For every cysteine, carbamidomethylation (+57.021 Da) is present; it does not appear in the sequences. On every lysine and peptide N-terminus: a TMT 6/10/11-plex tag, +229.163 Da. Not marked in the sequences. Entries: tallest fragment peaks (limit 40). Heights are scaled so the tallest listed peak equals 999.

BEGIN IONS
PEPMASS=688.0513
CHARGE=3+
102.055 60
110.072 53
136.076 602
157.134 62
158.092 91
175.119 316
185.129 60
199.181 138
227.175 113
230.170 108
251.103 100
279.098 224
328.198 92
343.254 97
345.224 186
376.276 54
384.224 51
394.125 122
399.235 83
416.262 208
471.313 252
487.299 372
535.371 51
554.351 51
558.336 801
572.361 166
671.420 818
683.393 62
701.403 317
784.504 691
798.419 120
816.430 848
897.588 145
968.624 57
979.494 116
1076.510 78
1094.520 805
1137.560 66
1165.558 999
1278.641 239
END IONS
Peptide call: LQTEDYDAIILAAAGLR
Conf.: confident
Modifications: only the fixed ones; Chemical formula: C89[13C]4H153N22[15N]O29; Explained intensity: 98%; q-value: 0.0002; Protein: Porphobilinogen deaminase (hemC, P64340); Residues: 157-173; Precursor neutral mass: 2061.132 Da
Peak assignments:
102.055 → immonium E
136.076 → immonium Y
157.134 → int(AI-CO)
158.092 → y1-NH3
175.119 → y1
185.129 → int(AI)
199.181 → int(II-CO)
227.175 → int(II)
230.170 → cleaved tag
251.103 → int(DY-CO)
279.098 → int(DY)
328.198 → y3-NH3
343.254 → b1
345.224 → y3
394.125 → int(DYD)
399.235 → y4-NH3
416.262 → y4
471.313 → b2
487.299 → y5
554.351 → b3-H2O
558.336 → y6
572.361 → b3
671.420 → y7
683.393 → b4-H2O
701.403 → b4
784.504 → y8
798.419 → b5-H2O
816.430 → b5
897.588 → y9
968.624 → y10
979.494 → b6
1076.510 → b7-H2O
1094.520 → b7
1137.560 → a8
1165.558 → b8
1278.641 → b9

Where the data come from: The sample was prepared from Staphylococcus aureus. Sample details: tmt mix: ticagrelor doses and temperatures (2D thermal proteome profiling). Proteins were proteolysed with trypsin. Spectra from Q Exactive.